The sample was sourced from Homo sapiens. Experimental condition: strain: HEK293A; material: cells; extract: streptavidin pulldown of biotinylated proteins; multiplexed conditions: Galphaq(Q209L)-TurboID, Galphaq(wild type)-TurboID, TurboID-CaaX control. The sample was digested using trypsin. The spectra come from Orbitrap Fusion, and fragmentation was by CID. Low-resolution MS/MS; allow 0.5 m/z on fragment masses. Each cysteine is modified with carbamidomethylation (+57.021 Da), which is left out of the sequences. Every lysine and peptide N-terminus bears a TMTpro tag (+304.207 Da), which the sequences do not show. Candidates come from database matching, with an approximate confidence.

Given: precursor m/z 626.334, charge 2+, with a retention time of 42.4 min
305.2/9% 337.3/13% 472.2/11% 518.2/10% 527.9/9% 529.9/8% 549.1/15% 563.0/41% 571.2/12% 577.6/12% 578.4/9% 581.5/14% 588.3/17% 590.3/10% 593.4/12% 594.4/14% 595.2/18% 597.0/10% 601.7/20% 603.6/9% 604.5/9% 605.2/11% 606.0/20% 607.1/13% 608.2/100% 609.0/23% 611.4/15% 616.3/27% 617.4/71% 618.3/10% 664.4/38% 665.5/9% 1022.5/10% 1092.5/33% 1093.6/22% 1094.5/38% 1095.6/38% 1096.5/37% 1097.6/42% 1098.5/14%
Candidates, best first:
* GSSGAPQTSR (60%)
Measured neutral mass: 1250.653 Da
Peaks accounted for:
305.2/9% [unknown] 337.3/13% [unknown] 472.2/11% [unknown] 518.2/10% [b3-H2O] 527.9/9% [unknown] 529.9/8% [unknown] 549.1/15% [unknown] 563.0/41% [unknown] 571.2/12% [unknown] 577.6/12% [unknown] 578.4/9% [unknown] 581.5/14% [unknown] 588.3/17% [y5] 590.3/10% [unknown] 593.4/12% [b4] 594.4/14% [unknown] 595.2/18% [unknown] 597.0/10% [unknown] 601.7/20% [unknown] 603.6/9% [unknown] 604.5/9% [unknown] 605.2/11% [unknown] 606.0/20% [unknown] 607.1/13% [unknown] 608.2/100% [unknown] 609.0/23% [unknown] 611.4/15% [unknown] 616.3/27% [unknown] 617.4/71% [p-H2O++] 618.3/10% [unknown] 664.4/38% [b5] 665.5/9% [b5 M+1] 1022.5/10% [unknown] 1092.5/33% [unknown] 1093.6/22% [unknown] 1094.5/38% [unknown] 1095.6/38% [unknown] 1096.5/37% [unknown] 1097.6/42% [unknown] 1098.5/14% [unknown]